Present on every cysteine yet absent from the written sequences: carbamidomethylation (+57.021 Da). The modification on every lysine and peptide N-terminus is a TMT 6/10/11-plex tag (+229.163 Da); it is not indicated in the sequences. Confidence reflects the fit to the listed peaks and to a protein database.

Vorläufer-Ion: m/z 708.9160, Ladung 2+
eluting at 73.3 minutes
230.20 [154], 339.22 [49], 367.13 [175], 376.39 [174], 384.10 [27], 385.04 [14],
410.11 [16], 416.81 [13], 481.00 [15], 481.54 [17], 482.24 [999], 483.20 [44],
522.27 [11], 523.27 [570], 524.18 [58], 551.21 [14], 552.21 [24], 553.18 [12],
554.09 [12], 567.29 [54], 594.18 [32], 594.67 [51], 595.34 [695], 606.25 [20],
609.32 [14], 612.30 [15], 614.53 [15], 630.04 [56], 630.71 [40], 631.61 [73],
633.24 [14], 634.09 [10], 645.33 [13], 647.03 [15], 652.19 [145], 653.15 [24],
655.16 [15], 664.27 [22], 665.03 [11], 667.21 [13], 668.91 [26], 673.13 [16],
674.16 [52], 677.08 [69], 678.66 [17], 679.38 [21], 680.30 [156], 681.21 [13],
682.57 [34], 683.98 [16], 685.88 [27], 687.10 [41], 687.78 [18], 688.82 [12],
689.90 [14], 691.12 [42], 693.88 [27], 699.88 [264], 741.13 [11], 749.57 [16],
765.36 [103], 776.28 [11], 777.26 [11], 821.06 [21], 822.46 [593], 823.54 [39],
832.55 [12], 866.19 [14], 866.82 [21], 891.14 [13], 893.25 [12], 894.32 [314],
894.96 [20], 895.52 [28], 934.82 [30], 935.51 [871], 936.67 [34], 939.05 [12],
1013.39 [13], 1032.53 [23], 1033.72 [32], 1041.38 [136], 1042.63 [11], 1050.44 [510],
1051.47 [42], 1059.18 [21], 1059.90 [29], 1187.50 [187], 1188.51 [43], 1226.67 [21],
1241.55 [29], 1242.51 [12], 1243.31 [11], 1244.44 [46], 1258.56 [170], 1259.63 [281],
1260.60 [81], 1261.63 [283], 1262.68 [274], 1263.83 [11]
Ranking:
1. HDIIGEFK [99%]
Molecular formula: C60[13C]8H107N13[15N]2O17
Mass error: -0.3 ppm
Explained intensity: 67%
Bonds covered: 6 of 7
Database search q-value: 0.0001
Source protein: Synaptotagmin-1 (Syt1, P46096)
Protein positions: 237-244
Species: Mus musculus
Annotation:
376.39 → y1 +K
523.27 → y2 +F
652.19 → y3 +E
822.46 → y5 +IG
935.51 → y6 +I
1050.44 → y7 +D
367.13 → b1 +H
482.24 → b2 +D
595.34 → b3 +I
765.36 → b5 +IG
894.32 → b6 +E
1041.38 → b7 +F
1032.53 → y7-H2O
339.22 → a1
567.29 → a3
680.30 → a4
699.88 → prec-H2O^2
483.20 → b2 M+1
524.18 → y2 M+1
653.15 → y3 M+1
823.54 → y5 M+1
936.67 → y6 M+1
1051.47 → y7 M+1

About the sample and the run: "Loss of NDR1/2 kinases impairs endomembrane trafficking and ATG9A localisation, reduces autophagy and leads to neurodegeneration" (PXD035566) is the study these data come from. The analysed material came from Mus musculus. Conditions of this sample: strain: C57BL/6J background; material: hippocampus; time: postnatal day 20; extract: total proteome (phospho-enrichment flow-through), high-pH reversed-phase fraction; tmt mix: 5 control and 5 Ndr1/2 double knockout hippocampi; fraction: high-pH fraction 4. The peptides come from proteins digested with trypsin. Acquisition: CID on Orbitrap Eclipse. The fragment scans are low resolution (about ±0.5 m/z).